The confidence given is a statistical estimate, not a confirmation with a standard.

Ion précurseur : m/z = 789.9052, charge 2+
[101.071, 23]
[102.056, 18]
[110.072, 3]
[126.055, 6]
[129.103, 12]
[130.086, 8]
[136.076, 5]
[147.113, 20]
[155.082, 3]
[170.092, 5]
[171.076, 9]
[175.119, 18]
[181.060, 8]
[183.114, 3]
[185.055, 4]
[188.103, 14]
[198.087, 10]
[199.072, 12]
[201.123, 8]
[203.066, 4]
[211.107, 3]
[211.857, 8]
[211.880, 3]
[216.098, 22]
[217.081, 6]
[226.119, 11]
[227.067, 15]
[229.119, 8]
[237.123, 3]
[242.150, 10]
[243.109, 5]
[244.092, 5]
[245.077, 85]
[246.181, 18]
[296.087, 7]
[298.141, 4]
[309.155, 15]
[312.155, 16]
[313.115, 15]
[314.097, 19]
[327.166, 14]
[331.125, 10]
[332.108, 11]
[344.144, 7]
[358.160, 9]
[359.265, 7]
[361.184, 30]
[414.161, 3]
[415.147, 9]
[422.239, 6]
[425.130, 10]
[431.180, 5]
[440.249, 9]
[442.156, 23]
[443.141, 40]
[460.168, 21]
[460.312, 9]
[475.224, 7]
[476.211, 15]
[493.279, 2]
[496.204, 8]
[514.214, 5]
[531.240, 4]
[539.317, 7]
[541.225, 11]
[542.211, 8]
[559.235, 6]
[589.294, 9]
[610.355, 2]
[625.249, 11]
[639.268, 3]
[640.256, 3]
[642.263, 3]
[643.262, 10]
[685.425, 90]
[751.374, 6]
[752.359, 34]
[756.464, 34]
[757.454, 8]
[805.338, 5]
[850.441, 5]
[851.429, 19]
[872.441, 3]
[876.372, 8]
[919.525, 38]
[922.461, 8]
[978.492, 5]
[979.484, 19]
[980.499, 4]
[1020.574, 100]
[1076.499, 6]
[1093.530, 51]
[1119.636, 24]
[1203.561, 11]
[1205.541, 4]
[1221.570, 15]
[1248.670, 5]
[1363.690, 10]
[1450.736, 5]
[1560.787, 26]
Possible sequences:
* QSDEVTYAPQTIVK [0.99]
Modifications: none; Elemental formula: C69H111N17O25; Calculated mass: 1577.7937 Da; Share of listed intensity explained: 64%; Bonds covered: 12 of 13; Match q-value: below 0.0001; Source protein: 3'-5' exoribonuclease YhaM (yhaM, O07521); Location: 55-68; Residues the ladder does not order: P9-Q10
Peaks accounted for: 1020.574 [y_9+], 685.425 [y_6+], 245.077 [internal DE], 443.141 [b_4-NH3+], 919.525 [y_8+], 756.464 [y_7+], 1119.636 [y_10+], 442.156 [b_4-H2O+], 101.071 [a_1+], 216.098 [b_2+], 460.168 [b_4+], 147.113 [y_1+], 314.097 [b_3-NH3+], 246.181 [y_2+], 102.056 [imm(E)], 313.115 [b_3-H2O+], 309.155 [internal PQT-H2O], 227.067 [internal DE-H2O], 188.103 [a_2+], 327.166 [internal PQT], 129.103 [y_1-H2O+], 199.072 [b_2-NH3+], 541.225 [b_5-H2O+], 332.108 [internal SDE], 226.119 [internal PQ], 331.125 [b_3+], 643.262 [b_6-NH3+], 198.087 [b_2-H2O+], 460.312 [y_4+], 440.249 [internal PQTI], 130.086 [y_1-NH3+], 876.372 [b_8-H2O+], 201.123 [internal VT], 542.211 [b_5-NH3+], 229.119 [internal EV], 359.265 [y_3+], 344.144 [internal DEV], 539.317 [internal PQTIV], 559.235 [b_5+], 217.081 [internal DE-CO], 805.338 [b_7-H2O+], 431.180 [internal SDEV], 136.076 [imm(Y)], 1450.736 [y_13+], 531.240 [a_5+], 203.066 [internal SD], 185.055 [internal SD-H2O], 211.107 [internal EV-H2O], 183.114 [internal VT-H2O]

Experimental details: In terms of species, the sample is from Bacillus subtilis subsp. subtilis str. 168. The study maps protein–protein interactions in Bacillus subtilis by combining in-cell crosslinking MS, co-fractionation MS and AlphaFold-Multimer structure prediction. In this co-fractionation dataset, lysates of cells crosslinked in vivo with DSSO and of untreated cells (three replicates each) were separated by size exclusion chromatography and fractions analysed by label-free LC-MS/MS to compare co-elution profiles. Recorded for this sample: strain: 168. Digest: trypsin. Acquisition was done on Q Exactive.